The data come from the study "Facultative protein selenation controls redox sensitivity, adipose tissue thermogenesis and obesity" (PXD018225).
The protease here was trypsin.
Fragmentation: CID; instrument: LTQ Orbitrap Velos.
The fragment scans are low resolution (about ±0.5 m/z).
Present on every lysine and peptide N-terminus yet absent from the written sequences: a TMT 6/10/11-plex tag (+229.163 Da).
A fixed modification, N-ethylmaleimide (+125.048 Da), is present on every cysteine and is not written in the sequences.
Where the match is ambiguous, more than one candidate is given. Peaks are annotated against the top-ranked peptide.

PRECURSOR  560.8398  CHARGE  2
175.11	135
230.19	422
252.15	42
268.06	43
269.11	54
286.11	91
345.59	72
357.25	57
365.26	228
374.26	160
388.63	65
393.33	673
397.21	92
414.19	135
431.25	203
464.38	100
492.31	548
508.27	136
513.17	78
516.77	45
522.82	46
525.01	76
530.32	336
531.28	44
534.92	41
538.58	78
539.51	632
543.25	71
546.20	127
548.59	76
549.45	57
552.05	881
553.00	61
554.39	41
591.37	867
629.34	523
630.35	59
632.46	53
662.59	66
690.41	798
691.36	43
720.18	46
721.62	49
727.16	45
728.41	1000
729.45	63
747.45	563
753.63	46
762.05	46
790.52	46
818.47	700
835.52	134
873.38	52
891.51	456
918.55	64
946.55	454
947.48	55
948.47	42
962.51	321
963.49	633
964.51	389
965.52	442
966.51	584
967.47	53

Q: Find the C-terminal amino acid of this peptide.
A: The residue is arginine (R).

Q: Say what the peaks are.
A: y1 (175.11), y3 (374.26), y4 (431.25), y5 (530.32), y6 (629.34), y7 (728.41), b1 (393.33), b2 (492.31), b3 (591.37), b4 (690.41), b5 (747.45), b6 (818.47), b7 (946.55), y2-17 (286.11), y3-17 (357.25), y4-17 (414.19), a1 (365.26), a2 (464.38), a6 (790.52), a7 (918.55), parent-18^2+ (552.05), y5 iso1 (531.28), y6 iso1 (630.35), b4 iso1 (691.36), b7 iso1 (947.48)

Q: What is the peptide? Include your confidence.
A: YVVVGAQR
Confidence: very high

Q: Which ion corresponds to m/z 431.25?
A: m/z 431.25 is due to y4, that is, the last 4 residues (GAQR), charge 1+.

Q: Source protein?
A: Transferrin receptor protein 1 (Tfrc, Q62351), residues 404 to 411.